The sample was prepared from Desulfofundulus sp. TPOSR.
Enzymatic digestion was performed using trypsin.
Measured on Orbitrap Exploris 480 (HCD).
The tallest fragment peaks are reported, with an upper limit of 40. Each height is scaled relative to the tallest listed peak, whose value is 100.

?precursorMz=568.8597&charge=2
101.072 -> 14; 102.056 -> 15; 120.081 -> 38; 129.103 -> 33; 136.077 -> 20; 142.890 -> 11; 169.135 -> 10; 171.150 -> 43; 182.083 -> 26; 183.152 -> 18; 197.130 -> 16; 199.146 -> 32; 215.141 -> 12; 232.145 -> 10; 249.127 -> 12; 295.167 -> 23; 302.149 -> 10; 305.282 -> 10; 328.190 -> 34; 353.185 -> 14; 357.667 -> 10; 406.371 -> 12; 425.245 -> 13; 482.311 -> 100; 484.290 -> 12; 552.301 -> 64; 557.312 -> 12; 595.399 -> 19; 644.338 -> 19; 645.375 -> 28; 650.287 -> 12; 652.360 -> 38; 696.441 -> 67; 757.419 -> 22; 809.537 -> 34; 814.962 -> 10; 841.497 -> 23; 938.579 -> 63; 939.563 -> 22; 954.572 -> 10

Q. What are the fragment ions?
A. 482.311: y4+ | 595.399: y5+ | 696.441: y6+ | 809.537: y7+ | 938.579: y8+ | 199.146: b2+ | 328.190: b3+ | 171.150: a2+ | 102.056: imm. E

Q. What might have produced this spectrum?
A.
1) VVEITIPPLR (99%)

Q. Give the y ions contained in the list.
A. y4, y5, y6, y7 and y8.

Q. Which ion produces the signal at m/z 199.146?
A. m/z 199.146 = b2+; the first 2 residues (VV), charge 1+.

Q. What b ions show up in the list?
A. b2 and b3.

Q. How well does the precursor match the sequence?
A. Computed m/z 568.8555, giving +7.3 ppm error.